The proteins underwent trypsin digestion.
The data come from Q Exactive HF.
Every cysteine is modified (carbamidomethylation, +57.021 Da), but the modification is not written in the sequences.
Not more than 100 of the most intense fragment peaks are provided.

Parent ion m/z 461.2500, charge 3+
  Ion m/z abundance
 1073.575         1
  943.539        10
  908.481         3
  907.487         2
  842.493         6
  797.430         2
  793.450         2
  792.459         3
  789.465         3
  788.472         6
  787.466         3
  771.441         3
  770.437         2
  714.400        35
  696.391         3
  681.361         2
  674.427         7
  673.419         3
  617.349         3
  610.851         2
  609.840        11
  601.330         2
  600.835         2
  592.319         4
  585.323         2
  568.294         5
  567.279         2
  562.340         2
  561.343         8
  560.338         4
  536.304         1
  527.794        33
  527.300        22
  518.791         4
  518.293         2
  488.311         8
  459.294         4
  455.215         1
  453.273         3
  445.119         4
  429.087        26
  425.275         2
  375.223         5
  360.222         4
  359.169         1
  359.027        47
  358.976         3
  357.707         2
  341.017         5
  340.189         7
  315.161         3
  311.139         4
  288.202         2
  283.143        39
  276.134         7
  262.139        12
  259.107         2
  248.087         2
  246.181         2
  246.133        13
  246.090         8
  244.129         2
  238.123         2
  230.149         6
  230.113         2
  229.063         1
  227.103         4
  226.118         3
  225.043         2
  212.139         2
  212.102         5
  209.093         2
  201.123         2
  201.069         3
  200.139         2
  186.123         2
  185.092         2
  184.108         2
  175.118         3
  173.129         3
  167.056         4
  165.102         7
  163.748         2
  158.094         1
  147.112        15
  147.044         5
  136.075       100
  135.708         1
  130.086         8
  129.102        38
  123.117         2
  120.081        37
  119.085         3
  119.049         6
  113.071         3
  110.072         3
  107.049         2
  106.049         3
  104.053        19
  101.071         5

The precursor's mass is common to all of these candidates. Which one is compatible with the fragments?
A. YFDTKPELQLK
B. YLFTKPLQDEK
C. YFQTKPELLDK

C = YFQTKPELLDK. Matched b and y ions: 4 for A, 2 for B and 12 for C.

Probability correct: 0.99
Fragment annotation:
136.075,immonium Y
283.143,a_2
129.102,y_1-H2O
120.081,immonium F
714.400,y_6
527.794,y_9-NH3++
527.300,y_9-H2O++
147.112,y_1
262.139,y_2
609.840,y_10++
943.539,y_8
130.086,y_1-NH3
488.311,y_4
276.134,int. FQ
230.149,int. TK
842.493,y_7
568.294,int. PELLD
375.223,y_3
101.071,immonium Q
212.102,int. QT-H2O
311.139,b_2
227.103,int. PE
696.391,y_6-H2O
617.349,y_5
601.330,y_10-NH3++
212.139,int. TK-H2O
357.707,y_6++
600.835,y_10-H2O++
230.113,int. QT
244.129,y_2-H2O
209.093,int. PE-H2O
536.304,y_9++
Another precursor seems to contribute: MNLTVNVK [z=2] - b_2 246.090, y_2 246.181, y_3 360.222, y_4 459.294, y_5 560.338, y_6 673.419, y_7 787.466